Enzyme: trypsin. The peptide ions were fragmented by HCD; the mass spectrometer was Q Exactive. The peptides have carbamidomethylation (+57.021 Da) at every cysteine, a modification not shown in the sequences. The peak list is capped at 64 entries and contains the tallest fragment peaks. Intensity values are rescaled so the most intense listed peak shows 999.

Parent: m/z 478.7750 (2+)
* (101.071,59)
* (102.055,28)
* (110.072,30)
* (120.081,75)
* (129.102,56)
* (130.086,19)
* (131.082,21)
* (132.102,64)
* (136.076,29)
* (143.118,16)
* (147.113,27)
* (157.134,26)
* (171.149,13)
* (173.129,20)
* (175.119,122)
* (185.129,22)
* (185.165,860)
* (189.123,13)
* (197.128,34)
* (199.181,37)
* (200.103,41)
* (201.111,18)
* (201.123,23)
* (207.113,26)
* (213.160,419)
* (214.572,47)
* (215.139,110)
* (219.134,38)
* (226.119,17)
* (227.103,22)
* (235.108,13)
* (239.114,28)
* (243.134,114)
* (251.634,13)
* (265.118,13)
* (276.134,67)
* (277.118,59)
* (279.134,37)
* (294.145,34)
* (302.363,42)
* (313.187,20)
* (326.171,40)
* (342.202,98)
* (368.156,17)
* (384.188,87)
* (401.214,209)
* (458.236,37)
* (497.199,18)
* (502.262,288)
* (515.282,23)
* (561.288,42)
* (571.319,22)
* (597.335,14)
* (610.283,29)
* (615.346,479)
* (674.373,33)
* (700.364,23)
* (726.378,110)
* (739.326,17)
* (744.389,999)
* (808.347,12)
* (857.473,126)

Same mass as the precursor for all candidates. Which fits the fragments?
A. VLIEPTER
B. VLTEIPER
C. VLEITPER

The answer is C. The matched b and y ions number 6 for A, 5 for B and 9 for C.

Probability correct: 99%
Identified fragments: 102.055 (immonium E) | 175.119 (y1) | 185.165 (a2) | 197.128 (int IT-18) | 213.160 (b2) | 215.139 (int IT) | 227.103 (int PE) | 243.134 (int LE) | 251.634 (y4(2+)) | 342.202 (b3) | 384.188 (y3-17) | 401.214 (y3) | 502.262 (y4) | 597.335 (y5-18) | 615.346 (y5) | 726.378 (y6-18) | 744.389 (y6) | 857.473 (y7)